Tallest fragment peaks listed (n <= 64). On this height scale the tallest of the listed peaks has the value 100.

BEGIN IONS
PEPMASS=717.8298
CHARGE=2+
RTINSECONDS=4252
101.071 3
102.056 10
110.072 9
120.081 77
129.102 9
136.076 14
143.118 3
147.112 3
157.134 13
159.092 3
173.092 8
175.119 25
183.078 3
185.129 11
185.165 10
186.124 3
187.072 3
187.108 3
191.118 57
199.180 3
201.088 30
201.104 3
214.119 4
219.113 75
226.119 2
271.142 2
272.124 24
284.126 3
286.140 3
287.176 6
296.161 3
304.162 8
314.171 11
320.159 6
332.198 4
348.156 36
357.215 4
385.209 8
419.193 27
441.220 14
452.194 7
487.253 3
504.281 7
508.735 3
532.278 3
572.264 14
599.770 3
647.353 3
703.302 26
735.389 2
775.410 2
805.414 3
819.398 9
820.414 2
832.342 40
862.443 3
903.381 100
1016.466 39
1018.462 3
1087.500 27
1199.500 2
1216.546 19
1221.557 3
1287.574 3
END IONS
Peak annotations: y7 = 903.381; immonium F = 120.081; b2 = 219.113; a2 = 191.118; y6 = 832.342; y8 = 1016.466; b3 = 348.156; int(AE) = 201.088; b4 = 419.193; y9 = 1087.500; y5 = 703.302; y1 = 175.119; int(AEA) = 272.124; y10 = 1216.546; y4 = 572.264; y3 = 441.220; int(AL-CO) = 157.134; int(AL) = 185.129; int(EAL) = 314.171; immonium E = 102.056; immonium H = 110.072; int(AEAL) = 385.209; y2 = 304.162; int(AE-CO) = 173.092; a5 = 504.281; y7 2+ = 452.194; a3 = 320.159; y10-H2O 2+ = 599.770; y8 2+ = 508.735; b2-H2O = 201.104; y11 = 1287.574; int(EAL-H2O) = 296.161; int(AE-H2O) = 183.078; b5 = 532.278
Best candidate: FAEALAEMMHER - secure, 99%
Modifications: none
Chemical formula: C61H95N17O19S2
Calculated monoisotopic mass: 1433.6432 Da
Precursor error: +1.3 ppm
Order not fixed by the main ion series: none
Apparently also in the isolation window: DGLASPHANEAGGLSGAPLFDR, charge 3, m/z 718.02; its peaks: b3 = 286.140; y5 = 647.353; y7 = 775.410; y8 = 862.443

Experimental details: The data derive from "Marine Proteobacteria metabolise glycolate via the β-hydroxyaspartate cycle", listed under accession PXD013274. The analysed material came from Paracoccus denitrificans PD1222. The sample: strain: PD1222; material: cells; time: mid-exponential phase; extract: SDS lysate, tryptic peptides (SP3). Digestion enzyme: trypsin. Measurements were performed with Q Exactive as the instrument.